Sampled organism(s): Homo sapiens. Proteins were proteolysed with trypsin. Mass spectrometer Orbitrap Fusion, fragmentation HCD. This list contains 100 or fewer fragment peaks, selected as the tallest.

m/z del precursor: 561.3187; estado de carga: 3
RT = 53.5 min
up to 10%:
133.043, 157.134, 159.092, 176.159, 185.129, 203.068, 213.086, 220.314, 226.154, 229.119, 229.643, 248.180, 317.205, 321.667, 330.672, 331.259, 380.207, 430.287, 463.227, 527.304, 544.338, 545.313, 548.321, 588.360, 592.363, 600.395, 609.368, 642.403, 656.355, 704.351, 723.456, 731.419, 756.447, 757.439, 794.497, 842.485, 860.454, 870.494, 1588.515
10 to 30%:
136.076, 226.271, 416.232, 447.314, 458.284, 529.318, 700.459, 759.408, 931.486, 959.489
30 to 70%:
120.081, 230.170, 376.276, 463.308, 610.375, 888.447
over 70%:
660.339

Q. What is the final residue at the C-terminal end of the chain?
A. K, lysine.

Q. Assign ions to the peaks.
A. 120.081 -> imm. F, 157.134 -> int. AI-CO, 185.129 -> int. AI, 203.068 -> int. SD, 229.119 -> int. VE, 229.643 -> b1++, 230.170 -> intact tag, 321.667 -> b3-H2O++, 330.672 -> b3++, 376.276 -> y1+, 380.207 -> b4++, 430.287 -> a1+, 458.284 -> b1+, 463.308 -> y2+, 527.304 -> b2-H2O+, 545.313 -> b2+, 592.363 -> y3-H2O+, 610.375 -> y3+, 660.339 -> b3+, 723.456 -> y4+, 759.408 -> b4+, 794.497 -> y5+, 860.454 -> a5+, 888.447 -> b5+, 931.486 -> a6+, 959.489 -> b6+

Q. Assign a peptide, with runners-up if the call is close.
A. [TMT6plex]-K[Succinyl]SDVEAIFSK[TMT6plex] (confidence 90%)